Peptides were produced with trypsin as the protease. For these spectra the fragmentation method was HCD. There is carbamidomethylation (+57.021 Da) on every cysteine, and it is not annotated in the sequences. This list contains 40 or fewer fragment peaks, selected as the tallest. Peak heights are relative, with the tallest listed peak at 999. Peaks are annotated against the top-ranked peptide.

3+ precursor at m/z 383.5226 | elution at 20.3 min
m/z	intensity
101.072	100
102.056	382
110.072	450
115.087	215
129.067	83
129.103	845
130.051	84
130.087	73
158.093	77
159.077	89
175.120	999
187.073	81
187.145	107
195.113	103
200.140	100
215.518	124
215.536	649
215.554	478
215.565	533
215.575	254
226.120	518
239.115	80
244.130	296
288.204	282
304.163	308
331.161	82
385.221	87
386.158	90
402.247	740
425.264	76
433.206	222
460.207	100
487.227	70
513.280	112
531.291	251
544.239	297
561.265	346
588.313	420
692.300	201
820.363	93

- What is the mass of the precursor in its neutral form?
  The m/z less the proton mass (1.00728), all multiplied by 3, is 1147.546 Da.

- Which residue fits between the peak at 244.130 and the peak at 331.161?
  A gap of 87.031 fits serine (S), residue mass 87.032.

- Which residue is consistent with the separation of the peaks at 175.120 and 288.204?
  For a gap of 113.084, the match is leucine or isoleucine (L/I), with residue mass 113.084.

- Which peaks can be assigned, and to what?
  * 175.120 = y1
* 288.204 = y2
* 402.247 = y3
* 531.291 = y4
* 588.313 = y5
* 244.130 = b2
* 331.161 = b3
* 460.207 = b4
* 158.093 = y1-17
* 385.221 = y3-17
* 513.280 = y4-18
* 226.120 = b2-18
* 102.056 = immonium E

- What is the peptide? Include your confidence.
  KDSETGENIR
How sure: secure